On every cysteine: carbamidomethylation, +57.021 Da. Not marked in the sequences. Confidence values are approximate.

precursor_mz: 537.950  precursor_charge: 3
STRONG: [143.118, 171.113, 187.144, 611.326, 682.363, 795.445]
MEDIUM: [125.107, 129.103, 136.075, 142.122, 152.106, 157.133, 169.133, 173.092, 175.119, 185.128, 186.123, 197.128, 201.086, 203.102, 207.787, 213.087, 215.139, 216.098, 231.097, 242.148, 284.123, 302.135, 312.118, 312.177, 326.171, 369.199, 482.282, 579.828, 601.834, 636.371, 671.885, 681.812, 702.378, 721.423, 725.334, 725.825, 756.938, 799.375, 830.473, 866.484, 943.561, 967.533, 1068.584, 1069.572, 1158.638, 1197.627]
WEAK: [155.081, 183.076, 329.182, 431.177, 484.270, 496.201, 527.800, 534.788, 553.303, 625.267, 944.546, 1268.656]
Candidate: LTEAETTALAELGHR (firm)
Modified residues: none | Share of listed intensity explained: 60% | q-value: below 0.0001 | Organism: Amycolatopsis mediterranei
Assigned peaks: 175.12 [y1 +R], 312.18 [y2 +H], 369.20 [y3 +G], 482.28 [y4 +L], 611.33 [y5 +E], 682.36 [y6 +A], 795.45 [y7 +L], 866.48 [y8 +A], 967.53 [y9 +T], 484.27 [y9^2], 1068.58 [y10 +T], 534.79 [y10^2], 1197.63 [y11 +E], 1268.66 [y12 +A], 215.14 [b2 +LT], 197.13 [b2-18], 326.17 [b3-18], 799.38 [b8-18], 187.14 [a2], 143.12 [internal LG-28], 155.08 [internal TA-18], 157.13 [internal AL-28], 171.11 [internal LG], 173.09 [internal TA], 183.08 [internal EA-18], 185.13 [internal AL], 201.09 [internal EA], 203.10 [internal TT], 213.09 [internal TE-18], 231.10 [internal TE], 284.12 [internal TEA-18], 302.14 [internal TEA], 431.18 [internal TEAE]

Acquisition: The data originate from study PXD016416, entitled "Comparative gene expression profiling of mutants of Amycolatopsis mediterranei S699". organism=Amycolatopsis mediterranei S699. Experimental condition: material: cells. The protease here was trypsin. Spectrometer: Q Exactive.